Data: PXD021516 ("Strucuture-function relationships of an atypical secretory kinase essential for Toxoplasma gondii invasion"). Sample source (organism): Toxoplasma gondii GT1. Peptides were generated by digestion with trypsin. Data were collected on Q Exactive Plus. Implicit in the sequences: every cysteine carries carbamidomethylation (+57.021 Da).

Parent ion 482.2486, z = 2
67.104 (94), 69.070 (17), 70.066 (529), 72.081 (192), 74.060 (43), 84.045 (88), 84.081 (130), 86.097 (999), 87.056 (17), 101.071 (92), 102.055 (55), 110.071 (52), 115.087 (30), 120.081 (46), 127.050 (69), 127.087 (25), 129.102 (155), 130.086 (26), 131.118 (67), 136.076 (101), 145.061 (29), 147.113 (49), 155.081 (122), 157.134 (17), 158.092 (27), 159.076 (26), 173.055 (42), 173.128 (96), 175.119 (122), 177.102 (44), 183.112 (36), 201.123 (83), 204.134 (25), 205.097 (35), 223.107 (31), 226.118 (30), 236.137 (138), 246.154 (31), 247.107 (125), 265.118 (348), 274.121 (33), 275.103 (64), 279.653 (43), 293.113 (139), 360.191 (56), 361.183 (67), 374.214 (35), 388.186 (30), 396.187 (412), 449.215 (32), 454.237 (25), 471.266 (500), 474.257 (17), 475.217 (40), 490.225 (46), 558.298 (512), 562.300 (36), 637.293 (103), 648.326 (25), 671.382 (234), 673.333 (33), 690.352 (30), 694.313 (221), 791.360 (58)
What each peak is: 175.119 (y1); 246.154 (y2); 374.214 (y3); 471.266 (y4); 236.137 (y4^2); 558.298 (y5); 279.653 (y5^2); 671.382 (y6); 293.113 (b2); 158.092 (y1-NH3); 454.237 (y4-NH3); 275.103 (b2-H2O); 388.186 (b3-H2O); 475.217 (b4-H2O); 102.055 (a1); 265.118 (a2); 173.128 (int(IS-CO)); 183.112 (int(IS-H2O)); 201.123 (int(IS)); 226.118 (int(PQ)); 70.066 (immonium P); 84.045 (immonium E-H2O); 86.097 (immonium L/I); 101.071 (immonium Q); 136.076 (immonium Y)
Peptide call: EYISPQAR (firm)
Modifications: none
Elemental formula: C42H66N12O14
Calculated mass: 962.4821 Da
Bonds covered: 6 of 7
From protein: Phosphatidyl serine synthase (TGGT1_261480, S7UXZ9)
Protein's organism: Toxoplasma gondii
Order not fixed by the main ion series: E1-Y2